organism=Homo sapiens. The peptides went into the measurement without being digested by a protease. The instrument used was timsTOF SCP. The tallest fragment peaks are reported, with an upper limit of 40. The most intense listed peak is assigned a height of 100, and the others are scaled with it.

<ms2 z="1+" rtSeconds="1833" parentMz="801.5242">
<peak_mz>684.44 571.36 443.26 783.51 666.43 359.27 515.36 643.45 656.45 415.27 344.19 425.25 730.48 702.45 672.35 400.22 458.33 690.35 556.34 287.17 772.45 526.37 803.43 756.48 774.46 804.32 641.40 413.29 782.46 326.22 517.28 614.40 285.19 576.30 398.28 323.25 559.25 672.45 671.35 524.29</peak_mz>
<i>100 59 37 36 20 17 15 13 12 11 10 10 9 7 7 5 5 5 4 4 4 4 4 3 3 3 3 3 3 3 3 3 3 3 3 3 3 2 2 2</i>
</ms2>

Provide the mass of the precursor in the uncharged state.
Neutral mass = 1 × (m/z − 1.00728) = 800.517 Da.

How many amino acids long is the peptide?
A total of 8 residues.

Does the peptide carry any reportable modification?
None.

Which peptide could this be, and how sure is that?
ASKGVKLV (0.99)

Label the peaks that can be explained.
int. KGV	285.19
b3	287.17
b4	344.19
y3	359.27
int. GVKL	398.28
int. KGVK	413.29
a5	415.27
b5-H2O	425.25
b5	443.26
y4	458.33
y5	515.36
b6	571.36
y6	643.45
a7	656.45
b7-H2O	666.43
b7	684.44
y7	730.48
prec-H2O	783.51

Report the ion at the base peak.
The ion observed at m/z 684.44 is b7. It represents the first 7 residues (ASKGVKL), charge 1+.

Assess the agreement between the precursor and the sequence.
Since the calculated m/z is 801.5193, the error works out to +6.2 ppm.

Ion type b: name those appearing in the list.
b3, b4, b5, b6 and b7.

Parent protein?
Alpha-actinin-1 (ACTN1, P12814), residues 101 to 108; number of other genes with the same peptide: 3.